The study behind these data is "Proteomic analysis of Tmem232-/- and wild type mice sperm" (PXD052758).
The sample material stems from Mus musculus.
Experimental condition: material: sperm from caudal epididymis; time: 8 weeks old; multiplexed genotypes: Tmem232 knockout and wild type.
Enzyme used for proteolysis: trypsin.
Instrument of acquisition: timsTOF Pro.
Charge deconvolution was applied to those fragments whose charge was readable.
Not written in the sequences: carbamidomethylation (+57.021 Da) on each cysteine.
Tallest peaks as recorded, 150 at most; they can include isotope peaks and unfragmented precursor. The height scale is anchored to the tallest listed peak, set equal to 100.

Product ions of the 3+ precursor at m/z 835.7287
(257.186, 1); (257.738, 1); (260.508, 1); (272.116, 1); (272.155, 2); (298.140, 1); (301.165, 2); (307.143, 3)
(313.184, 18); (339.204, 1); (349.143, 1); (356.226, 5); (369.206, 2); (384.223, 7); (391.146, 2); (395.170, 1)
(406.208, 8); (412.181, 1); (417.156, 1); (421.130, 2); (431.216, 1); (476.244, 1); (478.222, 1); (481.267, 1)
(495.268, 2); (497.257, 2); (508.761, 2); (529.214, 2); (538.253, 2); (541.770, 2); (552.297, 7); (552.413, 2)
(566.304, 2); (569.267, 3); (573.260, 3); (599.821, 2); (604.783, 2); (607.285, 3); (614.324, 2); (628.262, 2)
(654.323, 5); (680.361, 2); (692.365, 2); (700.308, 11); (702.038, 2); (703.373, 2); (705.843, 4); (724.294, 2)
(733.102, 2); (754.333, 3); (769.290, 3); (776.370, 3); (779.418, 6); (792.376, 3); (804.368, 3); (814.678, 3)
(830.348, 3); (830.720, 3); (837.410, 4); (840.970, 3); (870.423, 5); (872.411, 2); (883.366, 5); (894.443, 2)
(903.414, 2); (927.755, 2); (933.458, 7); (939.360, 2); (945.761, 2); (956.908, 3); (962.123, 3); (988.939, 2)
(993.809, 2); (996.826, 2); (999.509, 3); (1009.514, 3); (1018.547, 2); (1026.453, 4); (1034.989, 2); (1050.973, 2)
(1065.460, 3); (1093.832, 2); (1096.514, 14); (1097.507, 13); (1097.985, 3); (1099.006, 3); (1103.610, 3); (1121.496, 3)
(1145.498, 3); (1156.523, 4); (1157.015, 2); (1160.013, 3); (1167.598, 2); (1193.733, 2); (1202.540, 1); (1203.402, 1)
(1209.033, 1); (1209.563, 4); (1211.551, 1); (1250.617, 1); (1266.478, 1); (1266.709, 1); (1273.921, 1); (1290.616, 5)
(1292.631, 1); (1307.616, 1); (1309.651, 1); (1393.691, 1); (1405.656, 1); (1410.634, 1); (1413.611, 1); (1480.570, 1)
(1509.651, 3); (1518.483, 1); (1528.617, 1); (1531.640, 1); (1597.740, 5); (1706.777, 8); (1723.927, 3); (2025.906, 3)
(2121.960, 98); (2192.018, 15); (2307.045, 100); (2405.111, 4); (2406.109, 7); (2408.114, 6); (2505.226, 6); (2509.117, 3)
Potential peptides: {"VVNAPIFHVN[+0.9840]SDDPEAVMYVCK": "fairly high, 85%"}
Formula: C111H169N27O35S2 | Theoretical neutral mass: 2504.1716 Da | Share of listed intensity explained: 52% | Bonds covered: 15 of 21 | Protein: 2-oxoglutarate dehydrogenase complex component E1 (Ogdh, Q60597) | Measured neutral mass: 2504.164 Da | Order not fixed by the main ion series: I6-V9, S11-D12, P14-E15, C21-K22
Labelled peaks:
  298.140 internal PEA
  307.143 y2+
  313.184 b3+
  356.226 a4+
  384.223 b4+
  406.208 y3+
  481.267 b5+
  495.268 internal PIFH
  569.267 y4+
  700.308 y5+
  870.423 y7+
  894.443 b17-H2O++
  1096.514 y9+
  1145.498 y20-NH3++
  1211.551 y10+
  1413.611 y12+
  1528.617 y13+
  1706.777 b16+
  2121.960 y18+
  2307.045 y20+
  2406.109 y21+